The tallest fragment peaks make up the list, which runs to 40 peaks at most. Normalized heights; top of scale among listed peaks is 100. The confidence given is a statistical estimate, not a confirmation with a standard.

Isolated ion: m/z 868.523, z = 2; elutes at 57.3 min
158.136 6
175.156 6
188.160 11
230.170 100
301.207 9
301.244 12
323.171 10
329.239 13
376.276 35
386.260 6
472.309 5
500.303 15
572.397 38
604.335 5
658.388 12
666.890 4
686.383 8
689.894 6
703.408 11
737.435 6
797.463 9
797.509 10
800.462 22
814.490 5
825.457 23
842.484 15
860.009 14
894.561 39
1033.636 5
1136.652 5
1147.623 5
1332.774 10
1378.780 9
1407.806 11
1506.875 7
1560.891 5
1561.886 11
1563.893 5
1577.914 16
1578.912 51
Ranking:
  [+229.1629]-VGNWRPPQPVK[+229.1629] (very strong, 99%)
Elemental formula: C75[13C]8H132N20[15N]2O18
Monoisotopic mass: 1735.0299 Da
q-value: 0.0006
From protein: Carbonic anhydrase 3 (Ca3, P16015)
Protein's organism: Mus musculus
Neutral mass: 1735.031 Da
Specificity: one end was not made by the enzyme
Fragment assignments: 230.170 -> cleaved tag; 301.244 -> a1; 323.171 -> internal PPQ; 329.239 -> b1; 376.276 -> y1; 386.260 -> b2; 472.309 -> a3; 500.303 -> b3; 572.397 -> y3; 658.388 -> a4; 686.383 -> b4; 797.509 -> y5; 814.490 -> a5; 825.457 -> b5-NH3; 842.484 -> b5; 860.009 -> p-NH3++; 894.561 -> y6; 1033.636 -> y7-NH3; 1147.623 -> b8-NH3; 1407.806 -> y10

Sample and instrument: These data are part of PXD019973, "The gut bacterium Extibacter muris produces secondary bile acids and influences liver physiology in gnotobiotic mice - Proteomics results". Source species: Mus musculus. Experimental condition: material: liver. Proteins were proteolysed with trypsin. Acquired on Q Exactive HF.